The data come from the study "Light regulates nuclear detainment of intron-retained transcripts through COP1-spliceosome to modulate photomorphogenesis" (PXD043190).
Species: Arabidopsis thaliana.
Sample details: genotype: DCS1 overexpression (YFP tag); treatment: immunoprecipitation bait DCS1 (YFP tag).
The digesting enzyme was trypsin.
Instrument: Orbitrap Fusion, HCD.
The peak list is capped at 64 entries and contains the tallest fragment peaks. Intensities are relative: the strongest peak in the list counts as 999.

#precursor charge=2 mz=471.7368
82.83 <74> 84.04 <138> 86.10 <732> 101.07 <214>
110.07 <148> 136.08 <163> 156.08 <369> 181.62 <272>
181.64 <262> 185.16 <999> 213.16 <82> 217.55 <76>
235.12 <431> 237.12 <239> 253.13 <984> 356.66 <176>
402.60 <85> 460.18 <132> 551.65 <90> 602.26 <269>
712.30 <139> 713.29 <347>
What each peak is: 84.04 = imm(E-18), 86.10 = imm(L/I), 101.07 = imm(Q), 110.07 = imm(H), 136.08 = imm(Y), 156.08 = y1, 185.16 = a2, 213.16 = b2, 235.12 = y2-18, 253.13 = y2, 356.66 = y6-18(2+), 602.26 = y5, 712.30 = y6-18, 713.29 = y6-17
Assignment: VIQGYEPH (prob. 98%)
Modifications: none; Formula: C43H63N11O13; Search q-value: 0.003; Cleavage: one end was not made by the enzyme; Order not shown by the fragments: V1-I2, G4-E6